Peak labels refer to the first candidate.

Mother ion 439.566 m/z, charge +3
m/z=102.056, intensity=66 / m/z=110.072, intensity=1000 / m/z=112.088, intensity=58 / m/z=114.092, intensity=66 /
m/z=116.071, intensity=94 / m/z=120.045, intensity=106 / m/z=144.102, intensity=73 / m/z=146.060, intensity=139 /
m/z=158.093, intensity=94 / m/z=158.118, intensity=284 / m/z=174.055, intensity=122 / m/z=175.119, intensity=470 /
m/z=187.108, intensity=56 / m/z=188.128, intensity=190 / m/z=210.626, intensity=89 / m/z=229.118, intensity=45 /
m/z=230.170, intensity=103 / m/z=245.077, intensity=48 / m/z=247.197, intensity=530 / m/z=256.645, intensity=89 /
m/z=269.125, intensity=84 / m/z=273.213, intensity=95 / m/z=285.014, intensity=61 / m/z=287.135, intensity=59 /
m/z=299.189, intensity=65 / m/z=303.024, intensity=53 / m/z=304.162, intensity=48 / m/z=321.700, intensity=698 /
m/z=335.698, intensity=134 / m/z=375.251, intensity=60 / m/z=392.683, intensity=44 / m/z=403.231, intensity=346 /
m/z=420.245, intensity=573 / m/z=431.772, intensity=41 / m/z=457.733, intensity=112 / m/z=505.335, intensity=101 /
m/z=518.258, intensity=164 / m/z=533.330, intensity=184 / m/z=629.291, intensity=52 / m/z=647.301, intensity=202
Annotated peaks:
175.119	y1
304.162	y2
403.231	y3
518.258	y4
647.301	y5
392.683	y6++
420.245	b1
533.330	b2
335.698	b3++
457.733	b5++
158.093	y1-NH3
287.135	y2-NH3
629.291	y5-H2O
505.335	a2
229.118	int. VE
245.077	int. ED
102.056	Imm-E
110.072	Imm-H
112.088	Imm-R-NH3
230.170	whole tag
Match: [TMT6plex]-W[Trp->Kynurenin]IHEDVER (confidence 90%)
Elemental formula: C55[13C]4H90N15[15N]O18
Calculated mass: 1315.6724 Da
Matched intensity: 57%
Bonds covered: 7 of 7
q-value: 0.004
Protein: Calumenin (Calu, O35887)
Location: 104-111
Stretches of unproven order: none

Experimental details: The sample originates from Mus musculus. Sample conditions: strain: C57BL/6 background; material: tibialis anterior muscle; health: mixed: healthy and Duchenne muscular dystrophy models; time: 16 weeks of age; multiplexed genotypes: wild type, mdx, mdx52 (3 mice each); fraction: IEF fraction 63. Digestion was done with trypsin. Acquisition details: instrument Q Exactive, fragmentation HCD.